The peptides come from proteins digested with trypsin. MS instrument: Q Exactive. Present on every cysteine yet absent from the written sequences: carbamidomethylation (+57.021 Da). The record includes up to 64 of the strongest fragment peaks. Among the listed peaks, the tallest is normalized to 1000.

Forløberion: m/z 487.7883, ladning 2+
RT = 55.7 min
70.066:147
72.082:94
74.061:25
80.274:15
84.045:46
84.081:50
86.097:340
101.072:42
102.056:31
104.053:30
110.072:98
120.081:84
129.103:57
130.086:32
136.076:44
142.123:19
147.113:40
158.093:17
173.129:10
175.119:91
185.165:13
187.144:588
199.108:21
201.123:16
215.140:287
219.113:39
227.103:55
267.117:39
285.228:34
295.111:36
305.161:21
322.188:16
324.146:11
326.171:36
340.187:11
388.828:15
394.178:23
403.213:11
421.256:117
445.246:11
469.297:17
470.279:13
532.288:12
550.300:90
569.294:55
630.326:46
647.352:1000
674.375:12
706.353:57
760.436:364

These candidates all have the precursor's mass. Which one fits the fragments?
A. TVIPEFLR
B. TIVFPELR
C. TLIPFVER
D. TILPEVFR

D, peptide TILPEVFR. Ion matches (b and y): 2 for A, 3 for B, 5 for C and 7 for D.

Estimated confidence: 99%
Identified fragments:
ion	m/z
P immonium	70.066
V immonium	72.082
a1	74.061
E-H2O immonium	84.045
L/I immonium	86.097
E immonium	102.056
F immonium	120.081
y1-NH3	158.093
y1	175.119
a2	187.144
PE-CO internal	199.108
b2	215.140
PE internal	227.103
y2-NH3	305.161
y2	322.188
PEV internal	326.171
LPE internal	340.187
y3	421.256
y4-H2O	532.288
y4	550.300
y5-NH3	630.326
y5	647.352
y6	760.436